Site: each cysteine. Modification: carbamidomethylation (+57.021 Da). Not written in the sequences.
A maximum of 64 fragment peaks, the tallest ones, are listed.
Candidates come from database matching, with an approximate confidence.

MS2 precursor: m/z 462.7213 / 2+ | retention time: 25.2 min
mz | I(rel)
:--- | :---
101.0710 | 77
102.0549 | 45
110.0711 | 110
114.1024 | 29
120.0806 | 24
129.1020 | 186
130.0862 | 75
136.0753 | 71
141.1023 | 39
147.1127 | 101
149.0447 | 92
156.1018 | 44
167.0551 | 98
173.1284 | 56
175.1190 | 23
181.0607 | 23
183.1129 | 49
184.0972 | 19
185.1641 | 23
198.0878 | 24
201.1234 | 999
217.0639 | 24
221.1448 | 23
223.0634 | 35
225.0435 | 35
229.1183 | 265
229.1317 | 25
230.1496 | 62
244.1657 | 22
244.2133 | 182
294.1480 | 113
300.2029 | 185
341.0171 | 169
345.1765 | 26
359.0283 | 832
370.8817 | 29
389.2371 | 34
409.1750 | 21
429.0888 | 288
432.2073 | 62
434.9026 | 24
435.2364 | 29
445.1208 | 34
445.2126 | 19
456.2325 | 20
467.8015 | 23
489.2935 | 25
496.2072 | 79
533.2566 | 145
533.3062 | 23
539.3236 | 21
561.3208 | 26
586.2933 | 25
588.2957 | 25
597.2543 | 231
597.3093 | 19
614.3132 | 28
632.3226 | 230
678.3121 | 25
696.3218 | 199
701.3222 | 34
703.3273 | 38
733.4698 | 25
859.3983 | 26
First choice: DIVTSDM[Oxidation]K
Match confidence: very high
Modified residues: oxidation on M7 | Elemental formula: C37H65N9O16S | Matched intensity: 47%
Marked peaks: y1-H2O at 129.1020 | y1-NH3 at 130.0862 | y1 at 147.1127 | a2 at 201.1234 | b2 at 229.1183 | y2-CH4SO at 230.1496 | y2 at 294.1480 | y3-CH4SO at 345.1765 | y3 at 409.1750 | y4-CH4SO at 432.2073 | y4 at 496.2072 | y5-CH4SO at 533.2566 | y5 at 597.2543 | y6-CH4SO at 632.3226 | y6-H2O at 678.3121 | y6 at 696.3218

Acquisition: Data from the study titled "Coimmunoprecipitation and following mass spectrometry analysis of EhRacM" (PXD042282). The biological material was derived from Entamoeba histolytica HM-1:IMSS. Sample details: strain: HM-1:IMSS; material: trophozoites; genotype: HA-EhRacM overexpression; treatment: DSP crosslinking; medium: BIS medium; extract: anti-HA co-immunoprecipitation eluate. Digest: trypsin. Recorded on Orbitrap Fusion Lumos.